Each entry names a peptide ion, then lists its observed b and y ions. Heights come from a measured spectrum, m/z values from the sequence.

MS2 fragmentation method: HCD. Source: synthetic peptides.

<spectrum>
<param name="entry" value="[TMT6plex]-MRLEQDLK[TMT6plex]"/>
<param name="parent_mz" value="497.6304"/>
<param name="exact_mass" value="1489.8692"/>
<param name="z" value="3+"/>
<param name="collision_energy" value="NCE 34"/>
<moz>245.18 259.16 315.70 361.21 366.73 376.28 380.22 431.25 444.25 489.36 501.77 517.31 558.31 565.84 604.39 630.40 732.45 759.44 861.49 887.50 974.57 1002.52 1115.61</moz>
<y>4 21 4 13 8 78 24 3 9 80 100 4 8 3 33 3 16 7 9 4 8 28 6</y>
<ion>"y2^2" "b2^2" "b3^2" "b1" "y4^2" "y1" "b4^2" "y5^2" "b5^2" "y2" "b6^2" "b2" "b7^2" "y7^2" "y3" "b3" "y4" "b4" "y5" "b5" "y6" "b6" "b7"</ion>
</spectrum>

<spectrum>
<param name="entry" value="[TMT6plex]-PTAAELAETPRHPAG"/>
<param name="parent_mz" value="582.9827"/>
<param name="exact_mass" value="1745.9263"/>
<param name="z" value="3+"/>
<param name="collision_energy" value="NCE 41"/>
<moz>147.08 244.13 317.67 368.20 381.19 428.27 499.31 537.29 570.34 634.34 683.88 699.39 735.39 752.41 812.47 864.43 883.51 935.47 1012.55 1048.55 1113.60</moz>
<y>2 27 3 2 5 12 41 3 54 32 16 100 13 4 18 14 8 15 5 2 3</y>
<ion>"y2" "y3" "y6^2" "y7^2" "y4" "b2" "b3" "y5" "b4" "y6" "b11^2" "b5" "y7" "b12^2" "b6" "y8" "b7" "y9" "b8" "y10" "b9"</ion>
</spectrum>

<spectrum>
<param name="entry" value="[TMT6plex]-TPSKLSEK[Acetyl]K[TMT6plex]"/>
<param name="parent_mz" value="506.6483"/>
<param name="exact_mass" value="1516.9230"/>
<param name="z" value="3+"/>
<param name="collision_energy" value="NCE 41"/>
<moz>273.69 322.20 331.22 376.28 378.74 381.73 515.30 546.38 594.36 643.40 675.42 756.48 762.46 843.51 875.54</moz>
<y>9 14 16 100 4 3 11 68 3 14 35 4 61 3 12</y>
<ion>"y2^2" "b4^2" "b1" "y1" "b5^2" "y4^2" "b3" "y2" "y8^2" "b4" "y3" "b5" "y4" "b6" "y5"</ion>
</spectrum>

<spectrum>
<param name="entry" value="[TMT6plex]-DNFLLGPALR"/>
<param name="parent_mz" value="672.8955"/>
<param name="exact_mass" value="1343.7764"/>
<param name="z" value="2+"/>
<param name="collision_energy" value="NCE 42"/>
<moz>175.12 288.20 345.20 359.24 456.29 459.24 513.31 606.31 626.40 719.39 739.48 832.48 886.55 889.50 986.55 1000.59 1057.59</moz>
<y>100 7 47 2 12 38 24 62 13 48 8 17 6 25 2 21 3</y>
<ion>"y1" "y2" "b1" "y3" "y4" "b2" "y5" "b3" "y6" "b4" "y7" "b5" "y8" "b6" "b7" "y9" "b8"</ion>
</spectrum>

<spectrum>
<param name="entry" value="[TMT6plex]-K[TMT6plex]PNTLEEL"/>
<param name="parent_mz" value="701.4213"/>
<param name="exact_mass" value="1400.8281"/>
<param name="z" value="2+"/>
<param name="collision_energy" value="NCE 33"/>
<moz>132.10 261.14 390.19 450.29 506.83 571.35 587.43 635.87 798.52 815.41 899.57 1012.66 1141.70</moz>
<y>5 2 1 31 43 100 38 92 3 10 3 4 4</y>
<ion>"y1" "y2" "y3" "b4^2" "b5^2" "b6^2" "b1" "b7^2" "b3" "y7" "b4" "b5" "b6"</ion>
</spectrum>

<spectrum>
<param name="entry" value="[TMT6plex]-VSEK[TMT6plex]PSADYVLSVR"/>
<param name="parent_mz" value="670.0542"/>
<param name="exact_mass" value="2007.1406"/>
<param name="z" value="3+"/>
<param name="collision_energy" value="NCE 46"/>
<moz>175.12 274.19 329.24 361.22 416.27 451.79 474.30 543.83 545.31 573.37 579.35 636.86 718.40 736.44 851.46 922.50 1009.53 1106.58</moz>
<y>73 12 34 9 14 21 10 4 24 5 4 100 20 56 5 6 4 22</y>
<ion>"y1" "y2" "b1" "y3" "b2" "b4^2" "y4" "b6^2" "b3" "y5" "b7^2" "b8^2" "b9^2" "y6" "y7" "y8" "y9" "y10"</ion>
</spectrum>

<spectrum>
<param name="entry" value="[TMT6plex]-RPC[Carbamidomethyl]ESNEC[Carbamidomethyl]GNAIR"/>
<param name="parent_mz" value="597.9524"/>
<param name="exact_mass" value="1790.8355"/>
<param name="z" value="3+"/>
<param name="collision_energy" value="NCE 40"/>
<moz>175.12 193.64 242.17 288.20 345.67 359.24 386.27 386.70 430.22 483.32 487.24 530.30 551.76 631.78 660.29 690.34 717.31 772.40 809.37 819.38 933.42 973.47 1020.45 1102.51 1149.50 1319.57 1406.58</moz>
<y>100 8 4 7 5 11 12 15 5 15 19 45 33 18 32 45 76 6 12 36 19 7 21 6 8 6 12</y>
<ion>"y1" "b1^2" "b2^2" "y2" "y6^2" "y3" "b1" "b4^2" "b5^2" "b2" "b6^2" "y5" "b7^2" "b8^2" "b9^2" "y6" "b10^2" "b4" "b12^2" "y7" "y8" "b6" "y9" "b7" "y10" "b9" "y12"</ion>
</spectrum>

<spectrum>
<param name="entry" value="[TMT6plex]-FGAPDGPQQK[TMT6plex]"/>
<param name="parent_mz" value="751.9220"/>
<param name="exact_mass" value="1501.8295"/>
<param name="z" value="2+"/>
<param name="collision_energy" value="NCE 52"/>
<moz>376.28 377.24 434.26 504.33 505.30 602.35 632.39 717.38 729.45 774.40 786.47</moz>
<y>33 71 100 12 32 1 2 14 4 3 6</y>
<ion>"y1" "b1" "b2" "y2" "b3" "b4" "y3" "b5" "y4" "b6" "y5"</ion>
</spectrum>

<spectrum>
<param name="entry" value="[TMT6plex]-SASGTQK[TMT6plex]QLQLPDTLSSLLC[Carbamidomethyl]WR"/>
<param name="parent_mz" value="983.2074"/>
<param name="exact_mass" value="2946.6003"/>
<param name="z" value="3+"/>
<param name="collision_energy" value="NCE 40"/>
<moz>175.12 317.20 361.20 388.24 475.27 521.23 532.29 559.83 623.86 633.34 634.31 680.40 744.43 747.40 761.40 800.97 834.43 907.01 921.46 1034.55 1135.59 1246.72 1250.62 1347.67 1460.76 1588.82</moz>
<y>40 46 16 20 9 12 11 36 83 13 15 52 100 11 20 26 15 13 21 12 66 7 10 73 10 9</y>
<ion>"y1" "b1" "y2" "b2" "b3" "y3" "b4" "b7^2" "b8^2" "b5" "y4" "b9^2" "b10^2" "y5" "b6" "b11^2" "y6" "b13^2" "y7" "y8" "y9" "b8" "y10" "y11" "y12" "y13"</ion>
</spectrum>

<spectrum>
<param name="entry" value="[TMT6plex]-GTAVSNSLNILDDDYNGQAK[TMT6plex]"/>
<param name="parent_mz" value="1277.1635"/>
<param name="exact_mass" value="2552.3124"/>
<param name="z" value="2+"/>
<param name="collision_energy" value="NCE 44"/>
<moz>287.19 376.28 388.24 447.31 459.28 558.34 575.37 632.39 645.38 746.44 759.42 846.45 909.50 959.54 1024.53 1073.58 1139.55 1186.66 1254.58 1367.66</moz>
<y>22 42 60 30 100 57 5 24 24 7 31 28 8 11 3 23 3 3 2 1</y>
<ion>"b1" "y1" "b2" "y2" "b3" "b4" "y3" "y4" "b5" "y5" "b6" "b7" "y6" "b8" "y7" "b9" "y8" "b10" "y9" "y10"</ion>
</spectrum>

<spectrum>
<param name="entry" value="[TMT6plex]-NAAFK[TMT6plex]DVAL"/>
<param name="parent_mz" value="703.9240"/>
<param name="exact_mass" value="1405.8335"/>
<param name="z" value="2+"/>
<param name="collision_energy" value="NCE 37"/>
<moz>344.21 415.25 486.29 495.81 553.32 602.86 633.36 638.38 774.49 921.56 992.60 1063.63</moz>
<y>16 13 12 8 100 28 7 25 5 5 5 5</y>
<ion>"b1" "b2" "b3" "b5^2" "b6^2" "b7^2" "b4" "b8^2" "y5" "y6" "y7" "y8"</ion>
</spectrum>

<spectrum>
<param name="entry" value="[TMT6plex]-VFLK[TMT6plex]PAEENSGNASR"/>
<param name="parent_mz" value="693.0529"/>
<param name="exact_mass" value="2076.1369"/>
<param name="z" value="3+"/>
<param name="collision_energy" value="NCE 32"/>
<moz>175.12 329.24 473.83 622.39 686.92 744.88 872.99 874.96 952.02 1131.50</moz>
<y>17 33 100 17 17 17 17 50 17 67</y>
<ion>"y1" "b1" "b4^2" "b7^2" "b8^2" "y12^2" "b12^2" "y14^2" "b14^2" "y11"</ion>
</spectrum>